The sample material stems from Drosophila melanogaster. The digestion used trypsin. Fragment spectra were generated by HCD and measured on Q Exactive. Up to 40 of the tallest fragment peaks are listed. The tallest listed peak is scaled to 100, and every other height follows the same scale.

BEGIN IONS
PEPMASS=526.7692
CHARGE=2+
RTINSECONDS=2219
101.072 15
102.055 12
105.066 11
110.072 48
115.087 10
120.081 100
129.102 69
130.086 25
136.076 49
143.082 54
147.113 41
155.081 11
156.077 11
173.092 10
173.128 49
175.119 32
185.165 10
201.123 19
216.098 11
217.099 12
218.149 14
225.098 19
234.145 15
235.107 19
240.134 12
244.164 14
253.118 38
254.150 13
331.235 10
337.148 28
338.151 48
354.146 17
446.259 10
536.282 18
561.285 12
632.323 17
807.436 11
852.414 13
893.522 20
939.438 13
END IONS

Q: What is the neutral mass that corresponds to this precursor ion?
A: Mass (neutral) 1051.524 Da, computed as (m/z − 1.00728) × 2.

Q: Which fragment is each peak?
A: y1 +K = 147.11 | y2 +A = 218.15 | y3 +L = 331.24 | y4 +D = 446.26 | y5 +N[Deamidated] = 561.29 | y6 +A = 632.32 | y8 +GY = 852.41 | y9 +S = 939.44 | b2 +LS = 201.12 | y1-H2O = 129.10 | y1-NH3 = 130.09 | b3-H2O = 240.13 | a2 = 173.13 | immonium Y = 136.08

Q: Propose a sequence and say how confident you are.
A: LSGYAN[Deamidated]DLAK
Certainty: 99%

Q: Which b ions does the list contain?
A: b2.

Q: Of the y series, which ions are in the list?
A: y1, y2, y3, y4, y5, y6, y8 and y9.

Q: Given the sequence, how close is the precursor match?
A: The error is +5.0 ppm relative to the theoretical m/z of 526.7666.

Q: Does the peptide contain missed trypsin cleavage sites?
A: It has none.